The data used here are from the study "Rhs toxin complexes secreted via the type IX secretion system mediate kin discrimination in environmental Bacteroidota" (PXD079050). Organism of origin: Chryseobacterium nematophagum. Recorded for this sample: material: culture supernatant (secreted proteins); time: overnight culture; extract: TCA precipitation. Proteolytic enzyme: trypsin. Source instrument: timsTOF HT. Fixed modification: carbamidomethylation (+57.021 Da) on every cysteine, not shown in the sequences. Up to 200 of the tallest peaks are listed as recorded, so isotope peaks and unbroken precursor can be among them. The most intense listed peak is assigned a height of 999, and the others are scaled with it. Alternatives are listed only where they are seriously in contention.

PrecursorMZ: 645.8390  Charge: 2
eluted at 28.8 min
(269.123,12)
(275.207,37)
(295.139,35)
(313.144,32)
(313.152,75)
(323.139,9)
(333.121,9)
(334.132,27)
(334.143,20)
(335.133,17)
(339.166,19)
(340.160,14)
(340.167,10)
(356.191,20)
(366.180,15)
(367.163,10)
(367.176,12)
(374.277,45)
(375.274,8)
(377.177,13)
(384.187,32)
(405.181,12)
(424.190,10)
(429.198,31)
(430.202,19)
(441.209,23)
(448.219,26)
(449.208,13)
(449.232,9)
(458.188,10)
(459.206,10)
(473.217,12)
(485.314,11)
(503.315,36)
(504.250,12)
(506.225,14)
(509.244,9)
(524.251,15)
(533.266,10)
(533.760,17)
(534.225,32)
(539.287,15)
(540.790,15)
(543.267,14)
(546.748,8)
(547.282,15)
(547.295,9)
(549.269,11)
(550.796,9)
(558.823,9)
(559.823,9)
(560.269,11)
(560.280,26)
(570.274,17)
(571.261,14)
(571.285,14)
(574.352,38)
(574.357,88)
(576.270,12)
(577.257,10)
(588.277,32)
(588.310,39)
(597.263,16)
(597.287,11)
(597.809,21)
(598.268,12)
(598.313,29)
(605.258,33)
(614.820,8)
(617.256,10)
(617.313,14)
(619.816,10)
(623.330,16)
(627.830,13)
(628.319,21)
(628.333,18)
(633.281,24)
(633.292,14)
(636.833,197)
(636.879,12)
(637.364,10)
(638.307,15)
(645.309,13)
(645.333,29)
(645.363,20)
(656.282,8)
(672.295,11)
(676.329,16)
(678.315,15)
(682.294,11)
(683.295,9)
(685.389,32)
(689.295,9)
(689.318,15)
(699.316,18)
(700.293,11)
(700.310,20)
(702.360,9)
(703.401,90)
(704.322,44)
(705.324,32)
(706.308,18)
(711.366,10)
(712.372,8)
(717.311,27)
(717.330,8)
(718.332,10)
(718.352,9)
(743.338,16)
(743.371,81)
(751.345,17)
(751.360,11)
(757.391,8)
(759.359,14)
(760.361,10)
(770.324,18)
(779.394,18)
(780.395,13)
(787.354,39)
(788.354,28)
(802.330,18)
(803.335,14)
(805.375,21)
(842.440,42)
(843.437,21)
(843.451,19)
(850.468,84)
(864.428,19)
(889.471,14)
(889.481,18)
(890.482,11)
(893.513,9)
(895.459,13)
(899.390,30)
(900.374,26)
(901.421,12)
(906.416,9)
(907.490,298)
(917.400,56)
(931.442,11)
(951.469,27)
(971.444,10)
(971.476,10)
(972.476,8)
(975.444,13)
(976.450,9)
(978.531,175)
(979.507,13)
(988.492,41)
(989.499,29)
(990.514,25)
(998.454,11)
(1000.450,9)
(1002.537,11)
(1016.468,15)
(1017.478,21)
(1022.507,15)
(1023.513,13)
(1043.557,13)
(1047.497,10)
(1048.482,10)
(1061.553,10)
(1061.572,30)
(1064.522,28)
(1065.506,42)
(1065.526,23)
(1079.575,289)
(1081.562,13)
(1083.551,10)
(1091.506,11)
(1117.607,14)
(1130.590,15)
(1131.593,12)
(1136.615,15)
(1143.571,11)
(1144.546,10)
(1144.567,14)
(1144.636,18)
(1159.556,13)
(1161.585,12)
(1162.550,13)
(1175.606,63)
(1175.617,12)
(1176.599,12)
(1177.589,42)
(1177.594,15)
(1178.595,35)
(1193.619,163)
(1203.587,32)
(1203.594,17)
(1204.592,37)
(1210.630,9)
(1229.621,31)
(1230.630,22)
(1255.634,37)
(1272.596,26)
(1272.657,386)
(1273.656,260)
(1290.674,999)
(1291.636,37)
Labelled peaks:
1290.67 → p
907.49 → y_8
1079.58 → y_10
636.83 → p-H2O^2+
978.53 → y_9
1193.62 → y_11
703.40 → y_6
574.36 → y_5
850.47 → y_7
313.15 → b_3
1175.61 → y_11-H2O
917.40 → b_9
374.28 → y_3
588.31 → y_11-H2O^2+
275.21 → y_2
503.32 → y_4
295.14 → b_3-H2O
685.39 → y_6-H2O
588.28 → b_6
384.19 → b_4
429.20 → internal-EAEV
1061.57 → y_10-H2O
899.39 → b_9-H2O
717.31 → b_7
900.37 → b_9-NH3
560.28 → a_6
441.21 → b_5
356.19 → a_4
430.20 → internal-EAEV isotope
889.48 → y_8-H2O
699.32 → b_7-H2O
570.27 → b_6-H2O
1177.59 → y_11-H2O 2nd isotope
366.18 → b_4-H2O
1016.47 → b_10
1144.57 → b_11
1176.60 → y_11-H2O isotope
405.18 → internal-AGFE
998.45 → b_10-H2O
890.48 → y_8-H2O isotope
700.29 → b_7-NH3
485.31 → y_4-H2O
367.16 → b_4-NH3
Rank 1: PNTAGFEAEVKK (prob. 99%)
Modified residues: none
Formula: C57H91N15O19
Share of listed intensity explained: 50%
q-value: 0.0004
From protein: M penetrans family 1 protein (D1631_02170, A0A3M7TBQ2)
Position in protein: 67-78
Termini: one end was not made by the enzyme